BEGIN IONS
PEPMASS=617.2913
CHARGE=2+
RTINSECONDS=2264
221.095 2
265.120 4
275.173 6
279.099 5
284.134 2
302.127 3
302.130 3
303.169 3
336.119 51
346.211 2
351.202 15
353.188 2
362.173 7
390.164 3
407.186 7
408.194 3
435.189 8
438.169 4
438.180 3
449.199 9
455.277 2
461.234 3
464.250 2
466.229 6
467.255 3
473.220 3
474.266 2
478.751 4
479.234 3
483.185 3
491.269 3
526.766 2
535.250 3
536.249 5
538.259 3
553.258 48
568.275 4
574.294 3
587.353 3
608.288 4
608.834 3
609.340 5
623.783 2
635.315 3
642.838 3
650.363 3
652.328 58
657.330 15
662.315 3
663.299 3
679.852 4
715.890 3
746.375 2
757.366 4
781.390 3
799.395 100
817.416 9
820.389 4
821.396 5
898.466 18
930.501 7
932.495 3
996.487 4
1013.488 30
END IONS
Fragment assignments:
y3	351.202
y4	466.229
y5	553.258
y6	652.328
y7	799.395
y8	898.466
y9	1013.488
b2	221.095
b3	336.119
b4	435.189
y4-NH3	449.199
y5-H2O	535.250
y7-H2O	781.390
precursor-H2O(2+)	608.288
int(YD)	279.099
int(VFV)	346.211
int(DVF)	362.173
Leading candidate: GYDVFVSDFGK
Conf.: 99%
Molecular formula: C58H80N12O18 | Monoisotopic mass: 1232.5714 Da | Matched intensity: 67% | Bond coverage: 7 of 10 | Residues whose order the peaks leave open: G1-Y2, F9-K11

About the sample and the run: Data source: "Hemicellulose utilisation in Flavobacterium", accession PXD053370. Derived from Flavobacterium sp. F52. Whole-cell proteomics of Flavobacterium strains grown on xyloglucan versus glucose as sole carbon source to identify the machinery for xyloglucan utilisation. Triplicate cultures were compared by label-free quantification, revealing an induced polysaccharide utilisation locus (XyGUL). Conditions of this sample: material: whole cells; medium: minimal A medium with glucose. Peptides were produced with trypsin as the protease. Instrument: Orbitrap Fusion.